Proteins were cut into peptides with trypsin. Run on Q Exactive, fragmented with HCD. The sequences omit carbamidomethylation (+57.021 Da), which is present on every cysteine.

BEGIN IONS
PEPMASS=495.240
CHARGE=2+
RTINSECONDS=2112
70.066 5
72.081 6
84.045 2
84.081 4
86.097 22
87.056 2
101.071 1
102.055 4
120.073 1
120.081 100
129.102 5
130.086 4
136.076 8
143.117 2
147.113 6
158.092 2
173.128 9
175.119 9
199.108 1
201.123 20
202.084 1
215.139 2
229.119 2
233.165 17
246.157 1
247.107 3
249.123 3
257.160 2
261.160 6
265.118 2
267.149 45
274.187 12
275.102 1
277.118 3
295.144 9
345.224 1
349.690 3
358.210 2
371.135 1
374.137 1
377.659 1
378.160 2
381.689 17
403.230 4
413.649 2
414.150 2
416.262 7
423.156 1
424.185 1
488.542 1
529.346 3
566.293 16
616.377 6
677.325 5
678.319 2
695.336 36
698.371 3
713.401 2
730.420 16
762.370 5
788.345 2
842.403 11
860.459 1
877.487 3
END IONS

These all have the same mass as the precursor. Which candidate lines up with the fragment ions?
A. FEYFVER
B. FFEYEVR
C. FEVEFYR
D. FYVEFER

FFEYEVR, option B.

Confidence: confident
Explained peaks:
120.081	F immonium
267.149	a2
695.336	y5
201.123	int(EV-CO)
566.293	y4
274.187	y2
842.403	y6
295.144	b2
175.119	y1
136.076	Y immonium
72.081	V immonium
677.325	y5-H2O
403.230	y3
102.055	E immonium
277.118	int(FE)
249.123	int(FE-CO)
257.160	y2-NH3
84.045	E-H2O immonium
158.092	y1-NH3
229.119	int(EV)
424.185	b3